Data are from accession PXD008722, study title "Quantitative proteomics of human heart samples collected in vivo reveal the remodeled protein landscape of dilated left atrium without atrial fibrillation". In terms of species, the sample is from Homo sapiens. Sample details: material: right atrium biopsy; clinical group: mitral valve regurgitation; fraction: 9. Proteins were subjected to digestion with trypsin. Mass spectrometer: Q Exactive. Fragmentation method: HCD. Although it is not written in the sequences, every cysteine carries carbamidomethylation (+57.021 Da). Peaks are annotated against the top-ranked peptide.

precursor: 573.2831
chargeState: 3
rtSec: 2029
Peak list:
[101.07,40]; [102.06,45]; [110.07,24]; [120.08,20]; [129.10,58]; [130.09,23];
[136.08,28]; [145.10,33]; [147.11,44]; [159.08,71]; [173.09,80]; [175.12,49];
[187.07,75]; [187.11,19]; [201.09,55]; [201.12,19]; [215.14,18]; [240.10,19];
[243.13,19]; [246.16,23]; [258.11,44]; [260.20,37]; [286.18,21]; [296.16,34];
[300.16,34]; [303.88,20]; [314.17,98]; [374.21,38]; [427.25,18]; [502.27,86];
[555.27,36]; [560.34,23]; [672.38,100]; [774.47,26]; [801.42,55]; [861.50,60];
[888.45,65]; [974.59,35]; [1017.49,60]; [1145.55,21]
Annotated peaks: [(175.12, "y1"), (246.16, "y2"), (374.21, "y3"), (502.27, "y4"), (672.38, "y6"), (801.42, "y7"), (888.45, "y8"), (1017.49, "y9"), (187.07, "b2"), (300.16, "b3"), (555.27, "b6-H2O"), (159.08, "a2"), (187.11, "internal SV"), (201.12, "internal LS"), (240.10, "internal QE-H2O"), (258.11, "internal QE"), (101.07, "immonium Q"), (102.06, "immonium E")]
Top hit: DALSSVQESQ[+0.9840]VAQQAR
Chance of being right: 0.99
Modified residues: deamidation on Q10
Intensity explained: 52%
Bond coverage: 10 of 15
From protein: Apolipoprotein C-III (APOC3, P02656)
Organism: Homo sapiens
Measured neutral mass: 1716.827 Da